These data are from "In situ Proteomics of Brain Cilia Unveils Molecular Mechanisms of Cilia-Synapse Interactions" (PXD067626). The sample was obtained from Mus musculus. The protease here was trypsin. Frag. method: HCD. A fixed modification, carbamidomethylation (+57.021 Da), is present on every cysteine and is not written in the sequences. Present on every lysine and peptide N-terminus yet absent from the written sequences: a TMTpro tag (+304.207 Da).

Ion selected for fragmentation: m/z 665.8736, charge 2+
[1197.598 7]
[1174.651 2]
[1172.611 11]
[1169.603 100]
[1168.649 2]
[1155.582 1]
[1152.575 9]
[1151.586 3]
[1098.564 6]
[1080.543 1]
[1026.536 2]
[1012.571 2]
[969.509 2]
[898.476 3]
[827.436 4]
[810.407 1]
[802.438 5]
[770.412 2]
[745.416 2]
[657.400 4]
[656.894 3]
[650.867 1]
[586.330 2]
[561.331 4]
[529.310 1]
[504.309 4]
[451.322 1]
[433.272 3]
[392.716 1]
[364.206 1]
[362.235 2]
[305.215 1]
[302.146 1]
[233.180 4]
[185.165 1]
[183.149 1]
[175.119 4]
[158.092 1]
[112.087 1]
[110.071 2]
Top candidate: GAAGPSGPIGSR - almost certain, 99%
Monoisotopic mass: 1329.7326 Da | Error: +0.1 ppm | Explained intensity: 22% | From protein: Collagen alpha-2(I) chain (Col1a2, Q01149) | Location: 604-615 | Peptide ends: one end was not made by the enzyme
Labelled peaks: y1 at 175.12; y5 at 529.31; y6 at 586.33; y8 at 770.41; y9 at 827.44; y10 at 898.48; y11 at 969.51; b1 at 362.24; b2 at 433.27; b3 at 504.31; b4 at 561.33; b6 at 745.42; b7 at 802.44; b9 at 1012.57; y1-NH3 at 158.09; y3-NH3 at 302.15; y9-NH3 at 810.41; imm. R-NH3 at 112.09; cleaved tag at 305.22